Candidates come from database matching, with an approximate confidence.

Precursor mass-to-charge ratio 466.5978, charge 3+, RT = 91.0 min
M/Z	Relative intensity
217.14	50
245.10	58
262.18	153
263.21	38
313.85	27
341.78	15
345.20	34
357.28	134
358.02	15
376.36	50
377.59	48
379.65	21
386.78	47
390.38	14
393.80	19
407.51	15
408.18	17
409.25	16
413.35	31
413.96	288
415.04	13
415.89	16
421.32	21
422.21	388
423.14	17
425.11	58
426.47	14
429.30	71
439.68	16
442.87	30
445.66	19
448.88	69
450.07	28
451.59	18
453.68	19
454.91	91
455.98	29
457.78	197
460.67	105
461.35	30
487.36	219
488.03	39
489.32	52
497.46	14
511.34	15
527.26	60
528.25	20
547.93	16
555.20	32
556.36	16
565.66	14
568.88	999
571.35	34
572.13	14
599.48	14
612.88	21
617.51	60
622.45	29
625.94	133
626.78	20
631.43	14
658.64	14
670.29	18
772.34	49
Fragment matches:
376.36	y1 +K(tmt)
489.32	y2 +L
357.28	y4++ +SH
413.96	y5++ +L
487.36	y6++ +F
568.88	y7++ +Y
625.94	y8++ +N
262.18	b2 +FN
425.11	b3 +Y
772.34	b6 +FLS
386.78	b6++
454.91	b7++ +H
460.67	prec-H2O+++
Suggested sequence: FNYFLSHLK(tmt)
ID confidence: firm
Mods: a TMT 6/10/11-plex tag on K9
Calculated monoisotopic mass: 1396.7706 Da
Precursor error: +0.7 ppm
Protein match: 60S ribosomal protein L18a (PAPYR_6973, A0ABQ8UL49)
Residues: 39-47
Protein's organism: Paratrimastix pyriformis
Neutral mass: 1396.772 Da

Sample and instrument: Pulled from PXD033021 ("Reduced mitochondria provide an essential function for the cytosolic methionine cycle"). Sample: Paratrimastix pyriformis. For digestion, trypsin was used. The instrument in this experiment was Orbitrap Fusion; ions were fragmented by CID. Low-resolution MS/MS; allow 0.5 m/z on fragment masses.